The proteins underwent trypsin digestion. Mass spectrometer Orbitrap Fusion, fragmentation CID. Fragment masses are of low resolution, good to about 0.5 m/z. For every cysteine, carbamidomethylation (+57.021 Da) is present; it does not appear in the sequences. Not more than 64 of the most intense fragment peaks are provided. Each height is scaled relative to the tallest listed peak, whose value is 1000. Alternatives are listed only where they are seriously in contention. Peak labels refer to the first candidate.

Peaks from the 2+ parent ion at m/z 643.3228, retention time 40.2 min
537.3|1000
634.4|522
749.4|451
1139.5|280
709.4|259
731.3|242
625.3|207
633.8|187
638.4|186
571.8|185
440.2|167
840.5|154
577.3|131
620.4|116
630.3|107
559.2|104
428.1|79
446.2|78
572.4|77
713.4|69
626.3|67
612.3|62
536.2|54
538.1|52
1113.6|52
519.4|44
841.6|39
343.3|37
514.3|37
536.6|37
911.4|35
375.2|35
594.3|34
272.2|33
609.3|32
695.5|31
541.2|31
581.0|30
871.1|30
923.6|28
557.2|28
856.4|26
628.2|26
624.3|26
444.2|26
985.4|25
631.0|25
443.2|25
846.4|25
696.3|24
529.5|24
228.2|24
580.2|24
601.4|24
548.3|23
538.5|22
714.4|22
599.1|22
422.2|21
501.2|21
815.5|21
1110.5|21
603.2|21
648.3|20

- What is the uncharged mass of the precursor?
  That works out to 1284.631 Da: (m/z − 1.00728) × 2.

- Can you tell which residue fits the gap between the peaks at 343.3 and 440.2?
  Gap 96.9: proline (P), residue mass 97.1.

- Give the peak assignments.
  228.2 -> y2-H2O, 343.3 -> y3, 375.2 -> b4, 428.1 -> b5-H2O, 440.2 -> y4, 446.2 -> b5, 519.4 -> y5-H2O, 537.3 -> y5, 559.2 -> b6-H2O, 577.3 -> b6, 620.4 -> y6-H2O, 630.3 -> b7-H2O, 634.4 -> precursor-H2O(2+), 638.4 -> y6, 648.3 -> b7, 709.4 -> y7, 731.3 -> b8-H2O, 749.4 -> b8, 840.5 -> y8, 841.6 -> y8+i, 846.4 -> b9, 911.4 -> y9, 1113.6 -> y11, 1139.5 -> b12

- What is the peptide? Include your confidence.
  {"ATSDAMATPPPVK": 0.99}

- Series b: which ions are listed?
  b4, b5, b6, b7, b8, b9 and b12.

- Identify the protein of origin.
  Pyruvate carboxylase (AB1Y20_000691, A0AB34K658), residues 28 to 40.